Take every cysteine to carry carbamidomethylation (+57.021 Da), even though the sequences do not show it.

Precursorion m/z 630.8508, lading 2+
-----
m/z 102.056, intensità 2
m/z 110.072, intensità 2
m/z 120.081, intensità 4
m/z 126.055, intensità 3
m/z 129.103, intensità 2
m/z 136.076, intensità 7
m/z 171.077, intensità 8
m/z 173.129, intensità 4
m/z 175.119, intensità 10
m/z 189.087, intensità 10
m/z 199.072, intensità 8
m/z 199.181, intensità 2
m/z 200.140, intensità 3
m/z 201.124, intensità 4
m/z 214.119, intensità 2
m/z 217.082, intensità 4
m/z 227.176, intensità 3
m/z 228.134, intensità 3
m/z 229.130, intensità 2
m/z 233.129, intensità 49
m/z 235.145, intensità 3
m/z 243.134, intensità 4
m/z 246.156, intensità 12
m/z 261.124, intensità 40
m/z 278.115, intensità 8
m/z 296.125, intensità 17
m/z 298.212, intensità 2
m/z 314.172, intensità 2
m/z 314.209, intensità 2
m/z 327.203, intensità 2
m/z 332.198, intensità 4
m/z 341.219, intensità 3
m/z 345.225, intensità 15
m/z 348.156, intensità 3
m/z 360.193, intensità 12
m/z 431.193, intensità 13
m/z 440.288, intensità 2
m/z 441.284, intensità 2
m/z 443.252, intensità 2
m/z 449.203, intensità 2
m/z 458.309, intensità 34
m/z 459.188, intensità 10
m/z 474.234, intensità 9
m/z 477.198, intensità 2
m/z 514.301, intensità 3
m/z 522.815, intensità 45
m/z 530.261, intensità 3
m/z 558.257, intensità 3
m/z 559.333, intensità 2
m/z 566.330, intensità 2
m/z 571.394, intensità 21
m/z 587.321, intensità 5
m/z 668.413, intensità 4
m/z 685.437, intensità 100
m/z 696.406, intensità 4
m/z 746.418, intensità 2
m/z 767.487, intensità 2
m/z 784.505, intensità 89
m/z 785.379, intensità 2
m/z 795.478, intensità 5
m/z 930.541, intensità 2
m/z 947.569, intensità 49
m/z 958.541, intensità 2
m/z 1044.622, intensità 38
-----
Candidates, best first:
- ESPYVNILVAR	high
Chemical formula: C57H93N15O17
Backbone bonds with an ion: 10 of 10
Species: Vibrio cholerae
Matched peaks:
-----
m/z 102.056, intensità 2 <a1>
m/z 110.072, intensità 2 <unknown>
m/z 120.081, intensità 4 <unknown>
m/z 126.055, intensità 3 <unknown>
m/z 129.103, intensità 2 <unknown>
m/z 136.076, intensità 7 <imm. Y>
m/z 171.077, intensità 8 <unknown>
m/z 173.129, intensità 4 <unknown>
m/z 175.119, intensità 10 <y1>
m/z 189.087, intensità 10 <a2>
m/z 199.072, intensità 8 <b2-H2O>
m/z 199.181, intensità 2 <internal IL-CO>
m/z 200.140, intensità 3 <internal NI-CO>
m/z 201.124, intensità 4 <unknown>
m/z 214.119, intensità 2 <internal VN>
m/z 217.082, intensità 4 <b2>
m/z 227.176, intensità 3 <internal IL>
m/z 228.134, intensità 3 <internal NI>
m/z 229.130, intensità 2 <y2-NH3>
m/z 233.129, intensità 49 <internal PY-CO>
m/z 235.145, intensità 3 <unknown>
m/z 243.134, intensità 4 <unknown>
m/z 246.156, intensità 12 <y2>
m/z 261.124, intensità 40 <internal PY>
m/z 278.115, intensità 8 <unknown>
m/z 296.125, intensità 17 <b3-H2O>
m/z 298.212, intensità 2 <unknown>
m/z 314.172, intensità 2 <unknown>
m/z 314.209, intensità 2 <unknown>
m/z 327.203, intensità 2 <internal VNI>
m/z 332.198, intensità 4 <unknown>
m/z 341.219, intensità 3 <internal NIL>
m/z 345.225, intensità 15 <y3>
m/z 348.156, intensità 3 <internal SPY>
m/z 360.193, intensità 12 <internal PYV>
m/z 431.193, intensità 13 <unknown>
m/z 440.288, intensità 2 <internal VNIL>
m/z 441.284, intensità 2 <y4-NH3>
m/z 443.252, intensità 2 <unknown>
m/z 449.203, intensità 2 <a4>
m/z 458.309, intensità 34 <y4>
m/z 459.188, intensità 10 <b4-H2O>
m/z 474.234, intensità 9 <internal PYVN>
m/z 477.198, intensità 2 <b4>
m/z 514.301, intensità 3 <y9-NH3++>
m/z 522.815, intensità 45 <y9++>
m/z 530.261, intensità 3 <unknown>
m/z 558.257, intensità 3 <b5-H2O>
m/z 559.333, intensità 2 <unknown>
m/z 566.330, intensità 2 <y10++>
m/z 571.394, intensità 21 <y5>
m/z 587.321, intensità 5 <internal PYVNI>
m/z 668.413, intensità 4 <y6-NH3>
m/z 685.437, intensità 100 <y6>
m/z 696.406, intensità 4 <unknown>
m/z 746.418, intensità 2 <unknown>
m/z 767.487, intensità 2 <unknown>
m/z 784.505, intensità 89 <y7>
m/z 785.379, intensità 2 <b7-H2O>
m/z 795.478, intensità 5 <unknown>
m/z 930.541, intensità 2 <y8-NH3>
m/z 947.569, intensità 49 <y8>
m/z 958.541, intensità 2 <unknown>
m/z 1044.622, intensità 38 <y9>
-----

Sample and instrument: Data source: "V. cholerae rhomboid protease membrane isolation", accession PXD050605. Species sampled: Vibrio cholerae O1 biovar El Tor str. N16961. The proteins underwent trypsin digestion. MS/MS acquired on Orbitrap Fusion Lumos.